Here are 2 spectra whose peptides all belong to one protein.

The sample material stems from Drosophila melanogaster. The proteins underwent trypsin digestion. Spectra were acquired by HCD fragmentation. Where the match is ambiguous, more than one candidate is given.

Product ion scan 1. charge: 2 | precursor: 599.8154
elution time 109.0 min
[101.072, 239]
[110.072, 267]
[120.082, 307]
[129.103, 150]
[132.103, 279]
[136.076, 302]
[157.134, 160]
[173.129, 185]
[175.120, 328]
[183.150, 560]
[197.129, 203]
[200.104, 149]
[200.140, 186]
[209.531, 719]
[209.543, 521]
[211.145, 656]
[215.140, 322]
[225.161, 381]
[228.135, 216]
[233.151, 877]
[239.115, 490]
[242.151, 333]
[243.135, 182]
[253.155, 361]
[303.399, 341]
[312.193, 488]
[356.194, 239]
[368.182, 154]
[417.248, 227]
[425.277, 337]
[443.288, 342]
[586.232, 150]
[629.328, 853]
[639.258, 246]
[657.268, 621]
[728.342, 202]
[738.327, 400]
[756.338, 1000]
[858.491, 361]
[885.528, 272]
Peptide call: THTMDAVPLTL
Reliability: 99%
Peak annotations:
756.338 b7
233.151 y2
657.268 b6
239.115 b2
312.193 internal-PLT
738.327 b7-H2O
443.288 y4
425.277 y4-H2O
215.140 y2-H2O
132.103 y1
110.072 H immonium
639.258 b6-H2O
728.342 a7
586.232 b5

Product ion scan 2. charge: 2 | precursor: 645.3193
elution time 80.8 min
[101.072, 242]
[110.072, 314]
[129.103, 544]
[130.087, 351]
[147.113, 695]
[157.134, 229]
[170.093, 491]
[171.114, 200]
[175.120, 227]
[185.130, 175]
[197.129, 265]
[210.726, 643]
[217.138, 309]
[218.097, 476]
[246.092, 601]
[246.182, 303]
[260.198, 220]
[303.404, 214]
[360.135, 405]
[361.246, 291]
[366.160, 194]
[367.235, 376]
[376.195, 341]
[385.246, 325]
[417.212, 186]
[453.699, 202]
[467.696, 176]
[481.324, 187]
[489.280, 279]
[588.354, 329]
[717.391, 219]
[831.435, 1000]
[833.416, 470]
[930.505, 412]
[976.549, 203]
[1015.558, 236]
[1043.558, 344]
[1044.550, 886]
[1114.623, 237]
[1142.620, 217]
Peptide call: NMNVNEVISNR
Reliability: 99%
Peak annotations:
831.435 y7
1044.550 y9
246.092 b2
218.097 a2
930.505 y8
360.135 b3
376.195 y3
588.354 y5
489.280 y4
175.120 y1
717.391 y6

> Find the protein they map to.
fumarate hydratase (Fum1, Q8SXM1).

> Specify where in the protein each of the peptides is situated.
NMNVNEVISNR (135-145), THTMDAVPLTL (219-229).

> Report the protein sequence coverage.
Coverage: 22 of 495 residues, 4%.